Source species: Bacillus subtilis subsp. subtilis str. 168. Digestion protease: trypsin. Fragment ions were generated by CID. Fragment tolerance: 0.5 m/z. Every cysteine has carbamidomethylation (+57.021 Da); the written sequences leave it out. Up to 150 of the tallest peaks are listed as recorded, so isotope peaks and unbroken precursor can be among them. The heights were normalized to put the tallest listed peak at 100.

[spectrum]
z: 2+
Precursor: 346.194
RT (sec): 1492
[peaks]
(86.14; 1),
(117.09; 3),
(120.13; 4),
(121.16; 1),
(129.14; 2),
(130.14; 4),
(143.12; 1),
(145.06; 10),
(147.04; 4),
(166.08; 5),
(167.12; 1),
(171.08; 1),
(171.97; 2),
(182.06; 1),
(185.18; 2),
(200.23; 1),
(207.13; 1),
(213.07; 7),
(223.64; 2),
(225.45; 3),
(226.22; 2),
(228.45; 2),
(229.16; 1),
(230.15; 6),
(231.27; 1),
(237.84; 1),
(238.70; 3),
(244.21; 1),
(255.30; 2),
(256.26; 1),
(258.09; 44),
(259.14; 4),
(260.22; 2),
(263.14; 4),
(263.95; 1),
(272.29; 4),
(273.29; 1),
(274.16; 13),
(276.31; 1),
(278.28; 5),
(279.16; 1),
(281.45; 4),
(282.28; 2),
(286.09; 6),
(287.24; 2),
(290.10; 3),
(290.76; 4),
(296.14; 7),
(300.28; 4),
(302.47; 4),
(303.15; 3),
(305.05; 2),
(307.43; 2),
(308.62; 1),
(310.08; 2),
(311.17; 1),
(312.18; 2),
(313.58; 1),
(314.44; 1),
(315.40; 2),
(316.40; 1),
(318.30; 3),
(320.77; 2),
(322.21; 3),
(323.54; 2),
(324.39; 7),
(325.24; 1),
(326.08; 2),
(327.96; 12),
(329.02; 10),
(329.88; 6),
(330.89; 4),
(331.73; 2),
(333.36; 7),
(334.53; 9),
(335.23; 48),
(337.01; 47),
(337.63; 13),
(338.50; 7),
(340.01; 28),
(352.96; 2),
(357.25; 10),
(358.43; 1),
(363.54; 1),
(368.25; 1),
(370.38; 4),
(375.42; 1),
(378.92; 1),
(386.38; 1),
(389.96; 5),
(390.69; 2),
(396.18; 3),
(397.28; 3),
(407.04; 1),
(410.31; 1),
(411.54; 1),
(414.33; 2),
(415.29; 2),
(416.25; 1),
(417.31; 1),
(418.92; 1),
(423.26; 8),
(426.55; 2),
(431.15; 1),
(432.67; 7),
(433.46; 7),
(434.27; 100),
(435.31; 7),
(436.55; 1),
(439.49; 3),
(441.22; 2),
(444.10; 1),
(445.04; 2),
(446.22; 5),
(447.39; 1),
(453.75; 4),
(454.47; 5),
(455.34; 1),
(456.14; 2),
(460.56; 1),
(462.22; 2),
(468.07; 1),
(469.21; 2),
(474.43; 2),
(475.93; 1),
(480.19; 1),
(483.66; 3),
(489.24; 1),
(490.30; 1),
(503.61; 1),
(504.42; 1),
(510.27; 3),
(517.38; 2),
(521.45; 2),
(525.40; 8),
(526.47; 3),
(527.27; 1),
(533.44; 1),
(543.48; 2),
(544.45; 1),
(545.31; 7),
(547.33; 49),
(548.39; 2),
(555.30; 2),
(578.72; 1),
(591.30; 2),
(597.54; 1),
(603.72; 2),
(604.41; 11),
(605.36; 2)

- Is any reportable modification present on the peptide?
  No, none to report.

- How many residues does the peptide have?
  It contains 7 residues.

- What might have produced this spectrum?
  SGIVGMK
Confidence: secure
Other possibilities: nothing close

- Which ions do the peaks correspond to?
  117.09  a2
130.14  y1-17
145.06  b2
230.15  a3
258.09  b3
274.16  y5^2
278.28  y2
335.23  y3
337.01  prec-18^2
357.25  b4
358.43  b4 M+1
414.33  b5
434.27  y4
435.31  y4 M+1
545.31  b6
547.33  y5
548.39  y5 M+1
604.41  y6
605.36  y6 M+1

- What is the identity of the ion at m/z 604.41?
  The ion y6 gives the peak at m/z 604.41; it corresponds to the last 6 residues (GIVGMK), charge 1+.

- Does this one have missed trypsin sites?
  There are none.

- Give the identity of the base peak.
  The identity of the m/z 434.27 peak is y4: the last 4 residues (VGMK), charge 1+.

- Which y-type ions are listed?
  y2, y3, y4, y5 and y6.